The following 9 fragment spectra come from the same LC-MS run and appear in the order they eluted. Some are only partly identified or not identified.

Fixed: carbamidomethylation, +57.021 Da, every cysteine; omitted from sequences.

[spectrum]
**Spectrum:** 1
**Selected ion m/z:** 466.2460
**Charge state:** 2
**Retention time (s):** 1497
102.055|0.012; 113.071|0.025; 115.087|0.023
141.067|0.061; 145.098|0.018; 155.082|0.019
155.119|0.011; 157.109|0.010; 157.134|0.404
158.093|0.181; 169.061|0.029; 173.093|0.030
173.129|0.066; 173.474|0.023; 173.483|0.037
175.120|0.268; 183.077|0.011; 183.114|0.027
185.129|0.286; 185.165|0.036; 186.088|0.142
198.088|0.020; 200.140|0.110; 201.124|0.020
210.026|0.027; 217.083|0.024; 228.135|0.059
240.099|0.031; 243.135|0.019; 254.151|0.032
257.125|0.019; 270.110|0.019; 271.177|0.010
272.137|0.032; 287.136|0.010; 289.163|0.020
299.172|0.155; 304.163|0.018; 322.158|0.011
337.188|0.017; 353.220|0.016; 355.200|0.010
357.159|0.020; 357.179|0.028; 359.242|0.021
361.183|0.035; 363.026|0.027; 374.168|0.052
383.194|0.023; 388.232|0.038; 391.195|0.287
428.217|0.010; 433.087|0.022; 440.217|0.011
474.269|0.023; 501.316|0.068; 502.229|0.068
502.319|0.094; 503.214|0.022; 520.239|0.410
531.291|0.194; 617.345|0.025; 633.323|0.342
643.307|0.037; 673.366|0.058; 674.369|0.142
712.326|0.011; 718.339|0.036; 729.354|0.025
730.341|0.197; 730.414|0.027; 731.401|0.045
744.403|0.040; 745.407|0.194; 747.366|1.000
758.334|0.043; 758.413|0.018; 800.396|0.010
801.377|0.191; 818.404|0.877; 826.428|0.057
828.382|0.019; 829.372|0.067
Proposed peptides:
* IANLESER | very high, 99%
Matched peaks: 102.06 imm E | 157.11 y1-H2O | 157.13 a2 | 158.09 y1-NH3 | 175.12 y1 | 185.13 b2 | 186.09 int(AN) | 200.14 int(NL-CO) | 217.08 int(ES) | 228.14 int(NL) | 243.14 int(LE) | 271.18 a3 | 287.14 y2-NH3 | 299.17 b3 | 304.16 y2 | 357.18 int(NLE) | 374.17 y3-NH3 | 391.20 y3 | 428.22 int(ANLE) | 502.23 y4-H2O | 503.21 y4-NH3 | 520.24 y4 | 633.32 y5 | 729.35 y6-H2O | 730.34 y6-NH3 | 747.37 y6 | 800.40 y7-H2O | 801.38 y7-NH3 | 818.40 y7

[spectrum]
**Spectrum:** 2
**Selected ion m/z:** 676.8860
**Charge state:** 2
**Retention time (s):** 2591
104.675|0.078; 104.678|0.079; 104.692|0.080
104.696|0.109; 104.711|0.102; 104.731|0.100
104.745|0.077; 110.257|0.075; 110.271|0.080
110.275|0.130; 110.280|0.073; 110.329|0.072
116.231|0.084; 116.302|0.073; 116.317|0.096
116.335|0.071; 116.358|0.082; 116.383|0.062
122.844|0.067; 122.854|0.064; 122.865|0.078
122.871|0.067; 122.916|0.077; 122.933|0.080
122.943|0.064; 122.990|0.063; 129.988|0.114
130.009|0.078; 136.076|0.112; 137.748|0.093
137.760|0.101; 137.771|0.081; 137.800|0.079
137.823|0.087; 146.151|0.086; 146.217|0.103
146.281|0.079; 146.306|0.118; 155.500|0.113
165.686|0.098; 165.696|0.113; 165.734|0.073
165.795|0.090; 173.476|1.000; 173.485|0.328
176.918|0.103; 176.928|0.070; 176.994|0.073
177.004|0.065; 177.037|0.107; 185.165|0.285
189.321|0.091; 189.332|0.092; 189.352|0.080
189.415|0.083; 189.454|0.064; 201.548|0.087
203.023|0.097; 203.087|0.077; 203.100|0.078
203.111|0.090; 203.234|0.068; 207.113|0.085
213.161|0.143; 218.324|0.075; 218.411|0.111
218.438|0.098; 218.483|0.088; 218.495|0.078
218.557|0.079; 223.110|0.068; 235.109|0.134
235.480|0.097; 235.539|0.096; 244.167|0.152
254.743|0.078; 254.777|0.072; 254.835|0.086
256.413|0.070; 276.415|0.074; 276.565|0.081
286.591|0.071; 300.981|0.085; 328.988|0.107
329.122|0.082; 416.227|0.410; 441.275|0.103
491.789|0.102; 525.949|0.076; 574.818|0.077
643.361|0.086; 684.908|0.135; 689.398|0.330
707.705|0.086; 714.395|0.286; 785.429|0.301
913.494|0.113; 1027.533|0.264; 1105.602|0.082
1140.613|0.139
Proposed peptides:
* LVLNQAAQVGPSR | very high, 99%
Matched peaks: 185.17 a2 | 213.16 b2 | 416.23 y4 | 643.36 y6 | 714.40 y7 | 785.43 y8 | 913.49 y9 | 1027.53 y10 | 1140.61 y11

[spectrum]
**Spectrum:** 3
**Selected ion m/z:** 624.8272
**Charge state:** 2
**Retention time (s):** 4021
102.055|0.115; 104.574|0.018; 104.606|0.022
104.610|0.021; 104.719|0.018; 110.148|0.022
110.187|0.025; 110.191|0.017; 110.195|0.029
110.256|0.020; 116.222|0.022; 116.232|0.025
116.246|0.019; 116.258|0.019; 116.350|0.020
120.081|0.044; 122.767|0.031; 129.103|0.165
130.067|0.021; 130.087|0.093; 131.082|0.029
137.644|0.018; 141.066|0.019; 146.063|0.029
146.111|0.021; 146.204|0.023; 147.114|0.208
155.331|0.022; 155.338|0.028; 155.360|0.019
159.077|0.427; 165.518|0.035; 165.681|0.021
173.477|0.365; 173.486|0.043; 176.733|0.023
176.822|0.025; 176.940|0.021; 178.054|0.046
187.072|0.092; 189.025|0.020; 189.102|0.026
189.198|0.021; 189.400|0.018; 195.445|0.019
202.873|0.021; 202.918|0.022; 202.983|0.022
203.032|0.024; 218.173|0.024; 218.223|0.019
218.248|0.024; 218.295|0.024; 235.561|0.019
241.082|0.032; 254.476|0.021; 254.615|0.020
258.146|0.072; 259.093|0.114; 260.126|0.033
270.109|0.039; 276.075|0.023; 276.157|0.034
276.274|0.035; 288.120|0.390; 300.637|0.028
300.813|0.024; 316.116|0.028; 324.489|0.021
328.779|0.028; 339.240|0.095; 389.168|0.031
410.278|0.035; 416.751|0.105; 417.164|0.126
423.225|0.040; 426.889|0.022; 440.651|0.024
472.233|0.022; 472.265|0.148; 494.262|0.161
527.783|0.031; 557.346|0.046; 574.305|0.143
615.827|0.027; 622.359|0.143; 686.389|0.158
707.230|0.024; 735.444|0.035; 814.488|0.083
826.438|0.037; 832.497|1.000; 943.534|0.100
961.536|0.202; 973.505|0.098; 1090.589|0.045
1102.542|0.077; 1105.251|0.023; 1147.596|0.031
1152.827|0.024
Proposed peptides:
* TGEEPLKAFEK | very high, 99%
Matched peaks: 102.06 imm E | 120.08 imm F | 129.10 y1-H2O | 130.09 y1-NH3 | 131.08 a2 | 141.07 b2-H2O | 147.11 y1 | 159.08 b2 | 187.07 int(GE) | 241.08 int(EE-H2O) | 258.15 y2-H2O | 259.09 int(EE) | 260.13 a3 | 270.11 b3-H2O | 276.16 y2 | 288.12 b3 | 316.12 int(GEE) | 339.24 int(PLK) | 389.17 a4 | 410.28 int(PLKA) | 416.75 y7++ | 417.16 b4 | 423.23 y3 | 472.27 y8-H2O++ | 494.26 y4 | 557.35 int(PLKAF) | 574.31 y10++ | 615.83 precursor-H2O++ | 622.36 y5 | 686.39 int(PLKAFE) | 735.44 y6 | 814.49 y7-H2O | 826.44 b8 | 832.50 y7 | 943.53 y8-H2O | 961.54 y8 | 973.51 b9 | 1090.59 y9 | 1102.54 b10 | 1147.60 y10

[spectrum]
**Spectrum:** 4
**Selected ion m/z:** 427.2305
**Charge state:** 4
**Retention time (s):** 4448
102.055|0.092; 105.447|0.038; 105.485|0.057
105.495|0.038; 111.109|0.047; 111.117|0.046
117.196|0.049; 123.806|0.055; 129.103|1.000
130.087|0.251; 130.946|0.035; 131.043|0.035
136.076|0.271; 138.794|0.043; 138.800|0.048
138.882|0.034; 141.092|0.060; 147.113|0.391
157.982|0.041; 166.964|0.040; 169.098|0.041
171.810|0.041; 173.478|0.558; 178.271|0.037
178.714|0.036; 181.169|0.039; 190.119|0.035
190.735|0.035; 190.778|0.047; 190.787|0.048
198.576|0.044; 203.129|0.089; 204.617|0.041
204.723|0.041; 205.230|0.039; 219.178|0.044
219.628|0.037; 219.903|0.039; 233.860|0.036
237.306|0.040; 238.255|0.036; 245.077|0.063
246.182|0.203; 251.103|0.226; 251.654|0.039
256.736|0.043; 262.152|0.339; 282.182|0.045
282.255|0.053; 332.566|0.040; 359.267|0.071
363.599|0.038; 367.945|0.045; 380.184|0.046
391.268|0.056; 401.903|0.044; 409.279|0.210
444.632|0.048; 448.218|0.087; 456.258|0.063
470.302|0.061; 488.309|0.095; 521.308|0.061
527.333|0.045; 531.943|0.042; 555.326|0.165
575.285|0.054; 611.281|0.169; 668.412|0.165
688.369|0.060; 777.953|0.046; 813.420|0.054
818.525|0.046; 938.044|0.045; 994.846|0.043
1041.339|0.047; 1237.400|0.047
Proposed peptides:
* DYKPAIKESADELVK | high, 90%
Matched peaks: 102.06 imm E | 129.10 y1-H2O | 130.09 y1-NH3 | 136.08 imm Y | 147.11 y1 | 246.18 y2 | 251.10 a2 | 282.18 int(PAI) | 359.27 y3 | 470.30 y4-H2O | 488.31 y4 | 575.29 b5 | 688.37 b6

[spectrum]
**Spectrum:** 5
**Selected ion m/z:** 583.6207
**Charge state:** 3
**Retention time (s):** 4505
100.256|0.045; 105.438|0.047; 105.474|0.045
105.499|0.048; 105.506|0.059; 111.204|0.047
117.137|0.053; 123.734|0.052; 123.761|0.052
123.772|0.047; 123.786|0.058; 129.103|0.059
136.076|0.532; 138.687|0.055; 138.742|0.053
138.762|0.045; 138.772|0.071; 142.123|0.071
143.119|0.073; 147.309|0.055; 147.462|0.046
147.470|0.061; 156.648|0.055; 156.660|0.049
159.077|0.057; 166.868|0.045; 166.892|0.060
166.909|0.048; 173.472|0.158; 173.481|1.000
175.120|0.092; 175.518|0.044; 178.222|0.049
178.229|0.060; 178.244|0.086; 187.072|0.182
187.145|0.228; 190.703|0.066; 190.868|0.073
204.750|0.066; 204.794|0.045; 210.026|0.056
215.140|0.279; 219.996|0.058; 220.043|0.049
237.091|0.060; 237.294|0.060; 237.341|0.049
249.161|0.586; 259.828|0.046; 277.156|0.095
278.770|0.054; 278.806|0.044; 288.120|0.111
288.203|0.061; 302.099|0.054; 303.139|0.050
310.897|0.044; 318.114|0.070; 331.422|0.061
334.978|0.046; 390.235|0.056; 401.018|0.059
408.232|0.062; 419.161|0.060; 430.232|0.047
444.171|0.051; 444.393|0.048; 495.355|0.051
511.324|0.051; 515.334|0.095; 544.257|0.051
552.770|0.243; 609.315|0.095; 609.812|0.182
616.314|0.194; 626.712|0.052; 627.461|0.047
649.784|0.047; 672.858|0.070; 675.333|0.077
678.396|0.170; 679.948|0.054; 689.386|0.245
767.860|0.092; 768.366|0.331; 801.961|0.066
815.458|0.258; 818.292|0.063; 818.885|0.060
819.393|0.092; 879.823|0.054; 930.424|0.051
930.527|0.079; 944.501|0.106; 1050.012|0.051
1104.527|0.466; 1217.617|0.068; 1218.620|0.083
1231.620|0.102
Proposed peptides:
* ITGEMICEHYQVIR | very high, 99%
Matched peaks: 136.08 imm Y | 175.12 y1 | 187.15 a2 | 215.14 b2 | 288.12 int(TGE) | 288.20 y2 | 318.11 int(GEM) | 408.23 y6++ | 419.16 int(TGEM) | 515.33 y4 | 544.26 y8-NH3++ | 552.77 y8++ | 609.32 y9++ | 678.40 y5 | 767.86 y12++ | 815.46 y6 | 944.50 y7 | 1104.53 y8 | 1217.62 y9 | 1218.62 y9 13C

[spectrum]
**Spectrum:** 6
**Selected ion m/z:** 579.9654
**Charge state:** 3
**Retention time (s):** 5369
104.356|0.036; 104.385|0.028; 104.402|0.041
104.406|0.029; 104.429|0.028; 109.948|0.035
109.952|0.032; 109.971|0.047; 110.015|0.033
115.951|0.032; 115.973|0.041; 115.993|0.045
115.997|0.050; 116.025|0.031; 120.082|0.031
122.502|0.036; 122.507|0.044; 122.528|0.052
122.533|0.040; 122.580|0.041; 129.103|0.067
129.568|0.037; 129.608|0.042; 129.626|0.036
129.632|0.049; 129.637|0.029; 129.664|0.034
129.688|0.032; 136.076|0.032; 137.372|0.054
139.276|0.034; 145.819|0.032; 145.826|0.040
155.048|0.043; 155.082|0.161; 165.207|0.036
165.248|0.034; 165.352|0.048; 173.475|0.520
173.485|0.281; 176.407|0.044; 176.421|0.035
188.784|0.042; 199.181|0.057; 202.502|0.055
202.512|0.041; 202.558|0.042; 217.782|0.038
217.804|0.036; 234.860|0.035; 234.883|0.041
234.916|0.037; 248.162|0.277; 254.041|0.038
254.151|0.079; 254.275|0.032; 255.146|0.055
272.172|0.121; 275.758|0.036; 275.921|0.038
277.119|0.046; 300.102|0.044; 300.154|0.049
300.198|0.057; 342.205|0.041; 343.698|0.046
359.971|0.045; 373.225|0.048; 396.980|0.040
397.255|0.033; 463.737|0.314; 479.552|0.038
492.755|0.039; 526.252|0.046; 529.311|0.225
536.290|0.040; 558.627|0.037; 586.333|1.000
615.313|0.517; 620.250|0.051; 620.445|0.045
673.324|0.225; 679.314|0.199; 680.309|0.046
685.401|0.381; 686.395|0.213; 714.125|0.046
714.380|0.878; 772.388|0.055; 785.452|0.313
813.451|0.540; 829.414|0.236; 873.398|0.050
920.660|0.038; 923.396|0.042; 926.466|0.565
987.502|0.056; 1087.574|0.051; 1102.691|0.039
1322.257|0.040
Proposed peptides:
* GTGYVFEDAIVGGSIPR | high, 90%
Matched peaks: 120.08 imm F | 136.08 imm Y | 255.15 y2-NH3 | 272.17 y2 | 529.31 y5 | 586.33 y6 | 685.40 y7
Probably co-isolated: LRSEEVVPGVFYDTK (3+, m/z 580.31): 248.16 y2 | 526.25 y4 | 615.31 b5 | 673.32 y5 | 714.38 b6 | 772.39 y6 | 813.45 b7 | 829.41 y7 | 926.47 y8

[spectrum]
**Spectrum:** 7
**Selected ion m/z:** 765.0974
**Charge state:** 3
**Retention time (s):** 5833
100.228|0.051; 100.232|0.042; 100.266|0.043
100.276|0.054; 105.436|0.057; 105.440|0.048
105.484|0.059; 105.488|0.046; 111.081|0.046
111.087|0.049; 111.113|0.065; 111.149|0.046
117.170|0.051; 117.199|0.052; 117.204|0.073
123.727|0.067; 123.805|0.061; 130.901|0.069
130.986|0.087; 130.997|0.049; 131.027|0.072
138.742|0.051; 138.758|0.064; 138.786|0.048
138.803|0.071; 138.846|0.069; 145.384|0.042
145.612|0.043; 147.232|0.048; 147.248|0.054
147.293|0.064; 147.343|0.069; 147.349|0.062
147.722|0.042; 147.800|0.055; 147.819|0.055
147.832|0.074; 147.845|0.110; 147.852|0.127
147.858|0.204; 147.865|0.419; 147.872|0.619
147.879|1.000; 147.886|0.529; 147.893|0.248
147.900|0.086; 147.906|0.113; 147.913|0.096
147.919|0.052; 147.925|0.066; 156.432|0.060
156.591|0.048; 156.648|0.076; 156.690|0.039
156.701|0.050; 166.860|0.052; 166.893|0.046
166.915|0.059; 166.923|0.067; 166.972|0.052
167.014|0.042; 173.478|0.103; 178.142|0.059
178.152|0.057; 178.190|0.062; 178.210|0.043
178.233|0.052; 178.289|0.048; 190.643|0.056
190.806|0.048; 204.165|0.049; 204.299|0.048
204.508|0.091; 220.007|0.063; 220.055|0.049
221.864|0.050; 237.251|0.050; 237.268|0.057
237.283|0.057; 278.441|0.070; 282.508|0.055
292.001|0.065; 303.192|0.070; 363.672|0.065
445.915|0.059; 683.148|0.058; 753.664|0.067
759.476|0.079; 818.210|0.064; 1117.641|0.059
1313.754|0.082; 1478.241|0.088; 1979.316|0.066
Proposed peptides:
* QAVADIPATLPVDSGVGIVLTTR | low, 60%
Matched peaks: 759.48 y7 | 1117.64 y11 | 1313.75 y13

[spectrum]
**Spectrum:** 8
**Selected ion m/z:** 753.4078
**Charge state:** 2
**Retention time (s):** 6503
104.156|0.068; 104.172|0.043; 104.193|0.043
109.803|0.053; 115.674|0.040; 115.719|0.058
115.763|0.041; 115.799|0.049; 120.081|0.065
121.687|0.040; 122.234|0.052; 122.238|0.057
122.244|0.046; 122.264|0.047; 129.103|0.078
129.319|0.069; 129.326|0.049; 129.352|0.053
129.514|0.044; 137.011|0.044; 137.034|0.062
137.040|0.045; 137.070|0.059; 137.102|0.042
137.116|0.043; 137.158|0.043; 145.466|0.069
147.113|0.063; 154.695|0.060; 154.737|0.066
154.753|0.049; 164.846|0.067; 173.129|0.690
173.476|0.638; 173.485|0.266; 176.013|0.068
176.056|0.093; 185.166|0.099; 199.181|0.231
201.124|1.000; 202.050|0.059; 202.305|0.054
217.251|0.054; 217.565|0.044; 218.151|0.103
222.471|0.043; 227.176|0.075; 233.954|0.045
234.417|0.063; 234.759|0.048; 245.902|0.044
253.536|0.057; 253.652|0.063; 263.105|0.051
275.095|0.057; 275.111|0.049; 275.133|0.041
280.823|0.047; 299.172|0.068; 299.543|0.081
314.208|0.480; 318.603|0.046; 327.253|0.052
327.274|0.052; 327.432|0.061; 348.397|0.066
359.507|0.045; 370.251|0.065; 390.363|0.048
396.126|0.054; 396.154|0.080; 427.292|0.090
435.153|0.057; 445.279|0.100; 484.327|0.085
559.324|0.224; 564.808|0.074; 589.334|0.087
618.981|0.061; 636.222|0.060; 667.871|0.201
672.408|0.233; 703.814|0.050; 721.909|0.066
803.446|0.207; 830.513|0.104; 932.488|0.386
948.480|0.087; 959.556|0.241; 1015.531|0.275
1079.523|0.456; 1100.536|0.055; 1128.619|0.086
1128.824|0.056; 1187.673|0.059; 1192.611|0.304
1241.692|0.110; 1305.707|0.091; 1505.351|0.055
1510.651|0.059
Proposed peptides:
* TVILM[+15.9949]EMINNIAK | very high, 98%
Matched peaks: 129.10 y1-H2O | 147.11 y1 | 173.13 a2 | 199.18 int(IL-CO) | 201.12 b2 | 218.15 y2 | 227.18 int(IL) | 299.17 int(NIA) | 314.21 b3 | 427.29 b4 | 445.28 y4 | 559.32 y5 | 672.41 y6 | 803.45 y7 | 932.49 y8 | 1015.53 y9-CH4SO | 1079.52 y9 | 1128.62 y10-CH4SO | 1192.61 y10 | 1241.69 y11-CH4SO | 1305.71 y11

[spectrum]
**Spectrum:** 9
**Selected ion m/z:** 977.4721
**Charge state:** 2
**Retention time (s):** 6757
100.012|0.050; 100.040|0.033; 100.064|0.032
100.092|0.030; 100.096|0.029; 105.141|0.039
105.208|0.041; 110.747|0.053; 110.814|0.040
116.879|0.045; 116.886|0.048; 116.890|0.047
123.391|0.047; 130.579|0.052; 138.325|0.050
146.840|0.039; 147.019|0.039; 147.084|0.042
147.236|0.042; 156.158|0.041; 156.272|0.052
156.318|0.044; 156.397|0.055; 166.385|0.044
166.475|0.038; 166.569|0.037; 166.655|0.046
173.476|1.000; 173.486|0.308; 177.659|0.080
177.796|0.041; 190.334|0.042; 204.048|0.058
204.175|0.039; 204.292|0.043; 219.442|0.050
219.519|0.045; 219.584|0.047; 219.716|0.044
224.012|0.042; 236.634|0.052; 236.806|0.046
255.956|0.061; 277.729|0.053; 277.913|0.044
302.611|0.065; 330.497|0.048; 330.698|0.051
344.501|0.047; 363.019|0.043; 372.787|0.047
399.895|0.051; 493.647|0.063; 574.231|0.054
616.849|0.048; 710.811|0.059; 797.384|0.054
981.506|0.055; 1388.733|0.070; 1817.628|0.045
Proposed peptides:
* GPLPDAGSFMALYETATGR | low, 60%
Matched peaks: 797.38 y7 | 981.51 y9

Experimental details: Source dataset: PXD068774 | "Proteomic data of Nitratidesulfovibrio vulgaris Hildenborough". Species of origin: Nitratidesulfovibrio vulgaris str. Hildenborough. The study examines how the sulfonamide antibiotic sulfamethoxazole (SMX) affects the physiology and proteome of the sulfate-reducing bacterium Nitratidesulfovibrio vulgaris Hildenborough, which transforms SMX anaerobically. Triplicate cultures grown on hydrogen plus acetate with sulfate, with or without 100 µM SMX, and SMX cultures grown with lactate and sulfate were harvested in stationary phase for label-free shotgun proteomics. Cell pellets freeze-thaw lysed, deoxycholate, DTT/IAA, in-solution trypsin digestion, BSA spike, C18 ziptip desalting; nanoLC C18 120-min gradient, Orbitrap Fusion positive mode, CID MS2 in ion trap, label-free. Recorded for this sample: strain: Hildenborough DSM 644; material: whole cell pellet; treatment: no sulfamethoxazole; dose: 0 µM; medium: hydrogen, acetate, sulfate; time: day 31, late stationary phase; extract: tryptic digest of crude extract. Proteolysis: trypsin. Acquisition details: instrument Orbitrap Fusion, fragmentation HCD.